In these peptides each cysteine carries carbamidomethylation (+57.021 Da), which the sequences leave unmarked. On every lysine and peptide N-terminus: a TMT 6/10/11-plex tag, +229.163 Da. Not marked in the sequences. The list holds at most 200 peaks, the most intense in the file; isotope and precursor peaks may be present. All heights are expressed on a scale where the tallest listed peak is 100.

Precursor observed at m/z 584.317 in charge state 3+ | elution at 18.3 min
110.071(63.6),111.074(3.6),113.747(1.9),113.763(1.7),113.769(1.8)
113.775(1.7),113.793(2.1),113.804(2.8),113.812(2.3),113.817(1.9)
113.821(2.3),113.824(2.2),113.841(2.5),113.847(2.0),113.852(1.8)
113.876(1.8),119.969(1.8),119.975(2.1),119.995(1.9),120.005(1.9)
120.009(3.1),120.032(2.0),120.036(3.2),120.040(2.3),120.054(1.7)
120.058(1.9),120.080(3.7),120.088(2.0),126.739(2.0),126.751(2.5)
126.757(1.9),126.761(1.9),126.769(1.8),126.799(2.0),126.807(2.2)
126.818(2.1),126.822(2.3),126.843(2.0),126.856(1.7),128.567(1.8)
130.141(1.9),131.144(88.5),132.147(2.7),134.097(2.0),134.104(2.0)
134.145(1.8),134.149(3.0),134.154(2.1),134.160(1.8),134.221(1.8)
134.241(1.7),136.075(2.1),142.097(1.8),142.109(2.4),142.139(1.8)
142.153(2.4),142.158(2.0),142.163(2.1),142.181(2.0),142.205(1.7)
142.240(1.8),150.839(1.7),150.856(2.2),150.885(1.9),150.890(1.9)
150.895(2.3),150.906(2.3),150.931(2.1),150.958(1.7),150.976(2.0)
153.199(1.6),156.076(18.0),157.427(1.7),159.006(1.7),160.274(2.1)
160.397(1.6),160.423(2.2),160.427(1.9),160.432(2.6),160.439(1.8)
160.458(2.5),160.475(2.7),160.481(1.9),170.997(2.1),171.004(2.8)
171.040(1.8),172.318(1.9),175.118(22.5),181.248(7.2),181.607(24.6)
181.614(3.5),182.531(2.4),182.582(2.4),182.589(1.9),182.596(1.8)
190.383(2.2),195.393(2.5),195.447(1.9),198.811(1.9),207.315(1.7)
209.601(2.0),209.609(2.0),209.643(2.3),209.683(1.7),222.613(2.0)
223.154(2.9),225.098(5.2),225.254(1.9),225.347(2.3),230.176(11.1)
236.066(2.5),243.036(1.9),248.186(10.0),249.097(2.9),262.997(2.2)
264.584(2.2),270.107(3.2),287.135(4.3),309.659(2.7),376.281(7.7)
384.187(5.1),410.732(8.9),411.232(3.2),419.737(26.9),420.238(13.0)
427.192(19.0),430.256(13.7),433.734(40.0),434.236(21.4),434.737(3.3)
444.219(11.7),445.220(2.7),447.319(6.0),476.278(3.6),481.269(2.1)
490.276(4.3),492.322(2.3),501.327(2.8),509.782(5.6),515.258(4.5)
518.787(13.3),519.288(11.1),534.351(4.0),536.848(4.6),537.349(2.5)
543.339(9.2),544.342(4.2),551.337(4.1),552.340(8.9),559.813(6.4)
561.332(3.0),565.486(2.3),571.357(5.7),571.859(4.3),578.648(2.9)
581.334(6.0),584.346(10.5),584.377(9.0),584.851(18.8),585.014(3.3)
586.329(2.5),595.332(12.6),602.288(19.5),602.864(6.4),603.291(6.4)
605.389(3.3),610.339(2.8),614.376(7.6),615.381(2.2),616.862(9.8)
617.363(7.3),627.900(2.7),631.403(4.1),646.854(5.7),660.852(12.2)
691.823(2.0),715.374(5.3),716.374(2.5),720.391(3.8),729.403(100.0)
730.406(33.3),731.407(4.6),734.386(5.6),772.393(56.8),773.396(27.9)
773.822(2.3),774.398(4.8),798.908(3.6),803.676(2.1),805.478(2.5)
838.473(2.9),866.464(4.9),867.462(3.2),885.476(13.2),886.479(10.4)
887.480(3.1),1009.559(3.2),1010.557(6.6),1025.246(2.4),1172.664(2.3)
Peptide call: AEIADHLGLSAPGDR
How sure: secure, 99%
Other contenders: n/a
Modifications: only the fixed ones
Chemical formula: C72[13C]4H124N21[15N]O25
Calculated monoisotopic mass: 1749.9213 Da
Bond coverage: 11 of 14
Protein: Bifunctional aldehyde-alcohol dehydrogenase AdhE (adhE, P0A9Q8)
Species: Escherichia coli
Measured neutral mass: 1749.929 Da
Termini: one end was not made by the enzyme
Fragment matches: 110.071 -> immonium H | 111.074 -> immonium H iso1 | 130.141 -> reporter | 131.144 -> reporter | 132.147 -> reporter iso1 | 175.118 -> y1+ | 222.613 -> y4++ | 270.107 -> int(PGD) | 427.192 -> y4-NH3+ | 430.256 -> b2+ | 433.734 -> b6++ | 434.236 -> b6++ iso1 | 434.737 -> b6++ iso2 | 444.219 -> y4+ | 445.220 -> y4+ iso1 | 481.269 -> b7-H2O++ | 490.276 -> b7++ | 509.782 -> b8-H2O++ | 515.258 -> y5+ | 518.787 -> b8++ | 519.288 -> b8++ iso1 | 543.339 -> b3+ | 544.342 -> b3+ iso1 | 578.648 -> parent-NH3+++ | 602.288 -> y6+ | 603.291 -> y6+ iso1 | 614.376 -> b4+ | 615.381 -> b4+ iso1 | 715.374 -> y7+ | 716.374 -> y7+ iso1 | 729.403 -> b5+ | 730.406 -> b5+ iso1 | 731.407 -> b5+ iso2 | 772.393 -> y8+ | 773.396 -> y8+ iso1 | 774.398 -> y8+ iso2 | 866.464 -> b6+ | 867.462 -> b6+ iso1 | 885.476 -> y9+ | 886.479 -> y9+ iso1 | 887.480 -> y9+ iso2

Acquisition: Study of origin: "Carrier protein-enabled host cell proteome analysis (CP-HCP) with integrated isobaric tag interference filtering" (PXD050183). Taxon: Escherichia coli. The study tests how a high-abundance recombinant protein (BSA) interferes with quantification of E. coli host cell proteins in TMT-multiplexed carrier-proteome experiments. It compares MS2 and MS3 (SPS with real-time search) acquisition methods and introduces an interference detection channel to flag co-isolation and co-fragmentation. The sample: strain: DH5-alpha; material: cell lysate digest; medium: LB broth. The digest was prepared with trypsin. Instrument: Orbitrap Fusion (fragmentation by HCD).